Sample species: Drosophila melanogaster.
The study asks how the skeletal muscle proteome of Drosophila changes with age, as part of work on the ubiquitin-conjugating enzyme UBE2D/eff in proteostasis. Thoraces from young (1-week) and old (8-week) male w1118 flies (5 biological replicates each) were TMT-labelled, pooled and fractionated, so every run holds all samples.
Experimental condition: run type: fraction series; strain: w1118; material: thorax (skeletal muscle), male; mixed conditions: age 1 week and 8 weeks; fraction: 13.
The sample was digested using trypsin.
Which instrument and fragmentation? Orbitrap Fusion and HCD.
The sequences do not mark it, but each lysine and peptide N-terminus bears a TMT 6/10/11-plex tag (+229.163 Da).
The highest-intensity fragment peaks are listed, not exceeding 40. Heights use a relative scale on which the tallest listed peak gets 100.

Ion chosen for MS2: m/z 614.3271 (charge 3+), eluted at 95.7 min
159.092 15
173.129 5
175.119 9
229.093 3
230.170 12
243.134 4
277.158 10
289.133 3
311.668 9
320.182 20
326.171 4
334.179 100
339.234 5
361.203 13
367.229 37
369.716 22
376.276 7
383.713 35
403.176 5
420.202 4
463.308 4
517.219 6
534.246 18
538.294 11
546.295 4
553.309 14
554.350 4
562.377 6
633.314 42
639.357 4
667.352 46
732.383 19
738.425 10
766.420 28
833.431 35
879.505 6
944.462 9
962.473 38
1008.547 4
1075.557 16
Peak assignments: 159.092 (imm. W), 175.119 (y1+), 229.093 (int NN), 230.170 (cleaved tag), 243.134 (int LE), 277.158 (b2++), 289.133 (y2-NH3+), 334.179 (b3++), 339.234 (a1+), 367.229 (b1+), 383.713 (b4++), 403.176 (y3-NH3+), 420.202 (y3+), 517.219 (y4-NH3+), 534.246 (y4+), 546.295 (b7-H2O++), 553.309 (b2+), 633.314 (y5+), 639.357 (a3+), 667.352 (b3+), 732.383 (y6+), 738.425 (a4+), 766.420 (b4+), 833.431 (y7+), 879.505 (b5+), 944.462 (y8-H2O+), 962.473 (y8+), 1008.547 (b6+), 1075.557 (y9+)
Matches:
  HWNVLETVVNNMR 99%
PTMs: only the fixed ones
Chemical formula: C78[13C]4H130N23[15N]O22S
Precursor error: -1.2 ppm
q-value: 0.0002
Protein: RH26533p (Dmel\CG31769, Q8SZK5)
Protein positions: 39-51
Neutral mass: 1839.959 Da
Order taken from the database: N11-M12